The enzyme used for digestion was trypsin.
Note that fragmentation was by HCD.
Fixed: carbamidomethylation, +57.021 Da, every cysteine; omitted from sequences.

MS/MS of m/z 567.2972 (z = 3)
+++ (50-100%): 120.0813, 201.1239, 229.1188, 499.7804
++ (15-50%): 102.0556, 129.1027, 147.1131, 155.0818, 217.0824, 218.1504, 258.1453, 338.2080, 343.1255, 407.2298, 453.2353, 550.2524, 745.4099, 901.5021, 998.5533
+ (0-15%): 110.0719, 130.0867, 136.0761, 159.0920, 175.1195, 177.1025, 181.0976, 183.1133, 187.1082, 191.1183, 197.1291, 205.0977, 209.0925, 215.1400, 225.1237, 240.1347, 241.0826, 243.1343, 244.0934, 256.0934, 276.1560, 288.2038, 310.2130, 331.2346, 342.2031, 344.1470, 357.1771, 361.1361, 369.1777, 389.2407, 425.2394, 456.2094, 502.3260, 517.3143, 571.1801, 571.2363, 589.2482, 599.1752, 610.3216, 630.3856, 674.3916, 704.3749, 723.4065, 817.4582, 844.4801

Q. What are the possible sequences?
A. DIDTGSIPGVDQLIEK (prob. 0.99)

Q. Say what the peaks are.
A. 102.06: Imm-E, 129.10: y1-H2O, 130.09: y1-NH3, 147.11: y1, 155.08: int. PG, 201.12: a2, 215.14: int. IE-CO, 217.08: int. DT, 225.12: int. IE-H2O, 229.12: b2, 243.13: int. IE, 244.09: int. DQ, 258.15: y2-H2O, 276.16: y2, 344.15: b3, 357.18: int. DQL, 361.14: int. DTGS, 369.18: int. PGVD, 389.24: y3, 499.78: y9++, 502.33: y4, 571.24: b6-H2O, 589.25: b6, 610.32: int. PGVDQL, 630.39: y5, 745.41: y6, 844.48: y7, 901.50: y8, 998.55: y9

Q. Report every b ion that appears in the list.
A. b2, b3 and b6.

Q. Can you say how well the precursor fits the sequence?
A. From the calculated m/z, 567.2965, an error of +1.3 ppm follows.

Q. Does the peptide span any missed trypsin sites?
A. Missed cleavages: none.

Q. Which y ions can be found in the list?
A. y1, y2, y3, y4, y5, y6, y7, y8 and y9.